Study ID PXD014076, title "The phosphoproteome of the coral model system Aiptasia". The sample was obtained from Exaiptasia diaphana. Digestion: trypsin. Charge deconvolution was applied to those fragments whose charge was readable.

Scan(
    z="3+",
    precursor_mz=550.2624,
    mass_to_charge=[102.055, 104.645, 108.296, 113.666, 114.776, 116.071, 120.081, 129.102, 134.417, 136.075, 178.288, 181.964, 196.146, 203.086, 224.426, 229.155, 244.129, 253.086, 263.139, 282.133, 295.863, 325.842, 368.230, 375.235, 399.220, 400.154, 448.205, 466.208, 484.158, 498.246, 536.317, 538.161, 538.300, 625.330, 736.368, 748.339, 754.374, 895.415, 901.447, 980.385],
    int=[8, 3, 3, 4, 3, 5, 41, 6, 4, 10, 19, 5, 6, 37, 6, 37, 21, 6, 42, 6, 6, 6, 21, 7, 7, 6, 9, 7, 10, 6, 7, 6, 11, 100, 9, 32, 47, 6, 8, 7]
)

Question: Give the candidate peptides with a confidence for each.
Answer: KGS(ph)LPANFESYISR (firm, 99%)

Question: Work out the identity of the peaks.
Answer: 102.055 Imm-E, 120.081 Imm-F, 136.075 Imm-Y, 282.133 b5 2+, 368.230 b4-H3PO4, 375.235 y3, 399.220 b8-H3PO4 2+, 448.205 b8 2+, 466.208 b4, 536.317 b6-H3PO4, 538.300 y4, 625.330 y5, 736.368 y6-H2O, 748.339 b7, 754.374 y6, 895.415 b8, 901.447 y7